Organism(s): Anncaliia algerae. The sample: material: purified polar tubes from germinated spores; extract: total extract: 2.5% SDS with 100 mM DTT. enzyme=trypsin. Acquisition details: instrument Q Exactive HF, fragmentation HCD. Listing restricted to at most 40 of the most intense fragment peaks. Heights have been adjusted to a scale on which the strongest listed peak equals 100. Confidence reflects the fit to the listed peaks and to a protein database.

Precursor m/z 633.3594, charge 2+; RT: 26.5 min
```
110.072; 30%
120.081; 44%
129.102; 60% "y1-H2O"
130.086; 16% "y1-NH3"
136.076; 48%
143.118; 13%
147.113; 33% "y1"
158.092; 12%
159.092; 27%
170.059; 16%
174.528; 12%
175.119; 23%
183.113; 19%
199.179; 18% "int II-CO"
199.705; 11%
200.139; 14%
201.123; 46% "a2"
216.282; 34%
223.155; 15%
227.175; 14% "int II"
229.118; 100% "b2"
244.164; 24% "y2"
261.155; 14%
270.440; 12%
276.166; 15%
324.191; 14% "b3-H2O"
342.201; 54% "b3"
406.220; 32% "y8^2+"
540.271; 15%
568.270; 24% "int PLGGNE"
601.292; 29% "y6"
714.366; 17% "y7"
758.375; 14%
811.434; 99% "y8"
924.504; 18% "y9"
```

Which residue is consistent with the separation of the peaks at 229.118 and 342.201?
With a residue mass of 113.084, leucine or isoleucine (L/I) matches the gap of 113.083.

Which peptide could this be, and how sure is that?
{"EVIIPLGGNEPK": "firm, 99%"}

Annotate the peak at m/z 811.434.
It is y8 at m/z 811.434: the last 8 residues (PLGGNEPK), charge 1+.

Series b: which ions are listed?
b2 and b3.

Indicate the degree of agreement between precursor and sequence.
Theoretical m/z = 633.3586, thus error = +1.2 ppm.

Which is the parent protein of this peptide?
Ribosomal protein L21e (H312_00787, A0A059F3R4), residues 138 to 149.